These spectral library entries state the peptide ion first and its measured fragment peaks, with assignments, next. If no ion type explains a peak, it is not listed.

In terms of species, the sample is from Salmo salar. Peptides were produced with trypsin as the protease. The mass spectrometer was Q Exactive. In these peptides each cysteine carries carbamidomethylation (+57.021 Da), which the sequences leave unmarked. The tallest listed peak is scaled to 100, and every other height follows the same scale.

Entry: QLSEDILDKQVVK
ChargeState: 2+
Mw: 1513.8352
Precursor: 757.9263
mz_array: [214.155, 242.150, 312.155, 332.108, 445.194, 455.297, 555.241, 556.226, 601.398, 626.828, 637.355, 669.319, 716.427, 748.920, 749.421, 829.515, 896.434, 942.602, 1057.627, 1273.713]
intensity_array: [100, 45, 18, 81, 16, 20, 33, 53, 73, 13, 17, 17, 46, 35, 89, 49, 45, 19, 39, 61]
ion: ["a2", "b2", "b3-NH3", "internal SED", "internal LSED", "y4-H2O", "b5-H2O", "b5-NH3", "y5", "b11-NH3++", "y11++", "b6-NH3", "y6", "precursor-H2O++", "precursor-NH3++", "y7", "b8-H2O", "y8", "y9", "y11"]
P(correct): 0.99